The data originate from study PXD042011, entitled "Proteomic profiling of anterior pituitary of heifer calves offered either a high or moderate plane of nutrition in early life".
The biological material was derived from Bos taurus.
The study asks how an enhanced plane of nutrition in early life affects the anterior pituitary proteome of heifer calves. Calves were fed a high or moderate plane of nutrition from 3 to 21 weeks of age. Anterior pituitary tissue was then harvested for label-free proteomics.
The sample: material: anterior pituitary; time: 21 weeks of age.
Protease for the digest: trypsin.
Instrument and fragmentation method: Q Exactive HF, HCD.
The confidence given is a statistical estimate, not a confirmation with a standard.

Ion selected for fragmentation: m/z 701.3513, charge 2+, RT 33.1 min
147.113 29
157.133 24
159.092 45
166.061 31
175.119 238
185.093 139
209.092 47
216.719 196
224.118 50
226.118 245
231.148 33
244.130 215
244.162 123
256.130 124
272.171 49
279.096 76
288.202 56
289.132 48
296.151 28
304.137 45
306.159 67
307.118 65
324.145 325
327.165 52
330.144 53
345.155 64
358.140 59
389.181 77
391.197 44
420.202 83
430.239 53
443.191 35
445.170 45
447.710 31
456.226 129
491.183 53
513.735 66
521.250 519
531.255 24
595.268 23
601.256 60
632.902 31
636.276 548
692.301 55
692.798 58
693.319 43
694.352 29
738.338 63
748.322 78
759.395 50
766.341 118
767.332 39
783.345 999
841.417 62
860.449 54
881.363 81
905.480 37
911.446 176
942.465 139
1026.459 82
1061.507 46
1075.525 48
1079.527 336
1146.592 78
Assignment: (+42.01)-AAAASQTSLESAPR (fairly confident)
Modifications: acetylation on the N-terminus | Monoisotopic mass: 1400.6896 Da | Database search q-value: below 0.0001 | Precursor neutral mass: 1400.688 Da | Residues whose order the peaks leave open: A1-A2, S5-Q6, S8-E10, S11-A12
Peak assignments: 175.119 = y1; 185.093 = b2; 256.130 = b3; 272.171 = y2; 327.165 = b4; 430.239 = y4; 759.395 = y7; 860.449 = y8; 1075.525 = y10; 1146.592 = y11